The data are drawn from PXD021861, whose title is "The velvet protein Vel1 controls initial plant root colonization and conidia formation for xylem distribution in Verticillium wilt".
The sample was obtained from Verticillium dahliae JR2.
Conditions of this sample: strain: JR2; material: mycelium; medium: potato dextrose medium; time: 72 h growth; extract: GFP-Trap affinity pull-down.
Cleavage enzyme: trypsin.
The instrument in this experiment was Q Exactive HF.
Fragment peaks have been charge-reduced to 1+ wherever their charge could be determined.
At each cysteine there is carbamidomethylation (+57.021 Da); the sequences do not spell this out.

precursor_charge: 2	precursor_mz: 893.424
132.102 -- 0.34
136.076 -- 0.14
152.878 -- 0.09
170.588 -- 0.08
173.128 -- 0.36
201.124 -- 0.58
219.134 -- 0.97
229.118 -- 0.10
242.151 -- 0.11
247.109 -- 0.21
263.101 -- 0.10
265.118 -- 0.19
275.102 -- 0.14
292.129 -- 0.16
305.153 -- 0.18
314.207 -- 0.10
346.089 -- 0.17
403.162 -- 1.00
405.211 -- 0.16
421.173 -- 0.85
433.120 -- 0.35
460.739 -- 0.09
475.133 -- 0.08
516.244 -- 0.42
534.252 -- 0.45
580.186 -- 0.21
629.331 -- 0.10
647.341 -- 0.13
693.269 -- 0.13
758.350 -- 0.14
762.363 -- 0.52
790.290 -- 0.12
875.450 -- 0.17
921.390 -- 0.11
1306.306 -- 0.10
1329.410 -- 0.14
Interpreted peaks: y1 = 132.102 | y2 = 219.134 | b3 = 421.173 | b4 = 534.252 | b5 = 647.341 | b6 = 762.363 | b7 = 875.450 | y2-H2O = 201.124 | y3-H2O = 314.207 | b2-H2O = 275.102 | b3-H2O = 403.162 | b4-H2O = 516.244 | b5-H2O = 629.331 | a2 = 265.118 | internal LD = 229.118 | internal QL = 242.151 | internal DF = 263.101 | internal YQ = 292.129 | internal DDD = 346.089 | internal YQL = 405.211 | internal SDDD = 433.120 | Y immonium = 136.076
Putative peptide: EYQLLDISDDDFLSL 99%
Molecular formula: C80H120N16O30 | Matched intensity: 78% | Bonds covered: 7 of 14 | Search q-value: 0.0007 | Protein match: Eukaryotic translation initiation factor 5A (BJF96_g2494, A0A2J8CAU8) | Observed mass: 1784.833 Da